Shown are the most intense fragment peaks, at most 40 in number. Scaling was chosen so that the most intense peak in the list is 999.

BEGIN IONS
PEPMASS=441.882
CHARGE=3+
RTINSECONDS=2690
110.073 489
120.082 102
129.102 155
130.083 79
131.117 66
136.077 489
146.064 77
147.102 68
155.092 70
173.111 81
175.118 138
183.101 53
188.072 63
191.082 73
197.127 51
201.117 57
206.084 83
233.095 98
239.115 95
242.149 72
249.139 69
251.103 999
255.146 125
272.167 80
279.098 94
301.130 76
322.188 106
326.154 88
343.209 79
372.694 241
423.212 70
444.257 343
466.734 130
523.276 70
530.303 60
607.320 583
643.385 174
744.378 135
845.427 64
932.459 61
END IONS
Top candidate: DYISTHYTAPR
Confidence: secure
Monoisotopic mass: 1322.6255 Da | Backbone bonds with an ion: 8 of 10 | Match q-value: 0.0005 | Measured neutral mass: 1322.624 Da
Assigned peaks: a(2) 251.103, y(5) 607.320, Y immonium 136.077, H immonium 110.073, y(4) 444.257, y(6)++ 372.694, y(1) 175.118, y(6) 744.378, y(8)++ 466.734, y(2)-NH3 255.146, int TH 239.115, b(2) 279.098, y(3) 343.209, int HY 301.130, y(9)++ 523.276, y(7) 845.427, y(8) 932.459

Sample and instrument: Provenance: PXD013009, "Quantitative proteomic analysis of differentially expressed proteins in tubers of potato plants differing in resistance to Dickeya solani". Sample source (organism): Solanum tuberosum. Recorded for this sample: material: tuber tissue. Protease for the digest: trypsin. Data acquired on Q Exactive.